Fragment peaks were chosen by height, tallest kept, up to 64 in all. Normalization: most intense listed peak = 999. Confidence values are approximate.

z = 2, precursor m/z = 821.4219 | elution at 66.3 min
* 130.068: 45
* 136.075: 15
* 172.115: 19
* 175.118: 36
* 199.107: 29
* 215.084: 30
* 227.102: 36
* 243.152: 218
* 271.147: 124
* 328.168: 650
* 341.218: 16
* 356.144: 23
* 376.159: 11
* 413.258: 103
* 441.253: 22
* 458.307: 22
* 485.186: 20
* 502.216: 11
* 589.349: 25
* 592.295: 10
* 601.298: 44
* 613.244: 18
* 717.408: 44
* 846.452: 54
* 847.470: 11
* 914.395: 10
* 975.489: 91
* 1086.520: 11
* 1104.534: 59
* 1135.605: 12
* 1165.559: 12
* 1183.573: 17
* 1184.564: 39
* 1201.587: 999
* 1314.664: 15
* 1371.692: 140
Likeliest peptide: (+26)-IMGIPEEEQMGLLR
Reliability: 85%
Runners-up: other, probability 15%
Mods: an acetaldehyde adduct on the N-terminus
Precursor error: +1.6 ppm
Share of listed intensity explained: 94%
Bonds covered: 10 of 13
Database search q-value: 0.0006
Order taken from the database: I1-M2, G11-L13
Fragment ions: [(175.118, "y(1)"), (199.107, "int(PE-CO)"), (227.102, "int(PE)"), (243.152, "a(2)"), (271.147, "b(2)"), (328.168, "b(3)"), (356.144, "int(PEE)"), (413.258, "a(4)"), (441.253, "b(4)"), (458.307, "y(4)"), (485.186, "int(PEEE)"), (589.349, "y(5)"), (592.295, "y(10)-H2O^2"), (601.298, "y(10)^2"), (613.244, "int(PEEEQ)"), (717.408, "y(6)"), (846.452, "y(7)"), (975.489, "y(8)"), (1086.520, "y(9)-H2O"), (1104.534, "y(9)"), (1183.573, "y(10)-H2O"), (1184.564, "y(10)-NH3"), (1201.587, "y(10)"), (1314.664, "y(11)"), (1371.692, "y(12)")]

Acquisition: Enzyme used for proteolysis: trypsin. Setup: Orbitrap Fusion Lumos, HCD.